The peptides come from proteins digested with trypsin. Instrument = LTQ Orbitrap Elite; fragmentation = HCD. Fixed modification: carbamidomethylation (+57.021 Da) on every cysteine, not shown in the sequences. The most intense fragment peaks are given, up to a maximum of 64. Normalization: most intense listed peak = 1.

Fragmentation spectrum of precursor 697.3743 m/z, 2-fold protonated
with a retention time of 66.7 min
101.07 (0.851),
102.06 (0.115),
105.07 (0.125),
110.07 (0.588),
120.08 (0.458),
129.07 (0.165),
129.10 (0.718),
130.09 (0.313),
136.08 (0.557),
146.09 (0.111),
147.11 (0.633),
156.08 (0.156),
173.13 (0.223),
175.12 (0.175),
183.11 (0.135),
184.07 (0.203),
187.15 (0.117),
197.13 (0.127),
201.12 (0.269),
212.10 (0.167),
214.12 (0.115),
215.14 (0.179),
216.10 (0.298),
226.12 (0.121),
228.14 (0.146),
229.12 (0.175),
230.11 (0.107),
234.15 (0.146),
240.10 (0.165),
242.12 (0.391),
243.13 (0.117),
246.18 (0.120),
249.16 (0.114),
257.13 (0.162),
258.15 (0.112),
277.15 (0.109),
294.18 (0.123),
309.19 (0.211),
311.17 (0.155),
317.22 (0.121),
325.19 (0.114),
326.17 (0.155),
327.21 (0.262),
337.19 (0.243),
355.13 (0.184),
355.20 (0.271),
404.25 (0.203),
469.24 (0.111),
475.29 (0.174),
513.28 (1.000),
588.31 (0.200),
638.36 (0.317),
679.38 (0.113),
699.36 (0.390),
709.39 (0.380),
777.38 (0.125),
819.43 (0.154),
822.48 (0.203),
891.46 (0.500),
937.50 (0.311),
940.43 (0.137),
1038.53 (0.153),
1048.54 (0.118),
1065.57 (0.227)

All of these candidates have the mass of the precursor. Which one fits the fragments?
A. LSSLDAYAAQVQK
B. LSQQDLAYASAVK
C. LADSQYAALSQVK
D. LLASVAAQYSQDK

Which one? B, LSQQDLAYASAVK. b and y ions matched: 2 for A, 12 for B, 2 for C and 1 for D.

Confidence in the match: confident, 99%
Fragment matches:
101.07: imm Q
129.10: y1-H2O
130.09: y1-NH3
136.08: imm Y
147.11: y1
173.13: a2
183.11: b2-H2O
201.12: b2
212.10: internal ASA-H2O
230.11: internal ASA
246.18: y2
258.15: internal SAV
311.17: b3-H2O
317.22: y3
355.20: y7^2
404.25: y4
475.29: y5
588.31: y11-H2O^2
638.36: y6
709.39: y7
822.48: y8
937.50: y9
1048.54: y10-NH3
1065.57: y10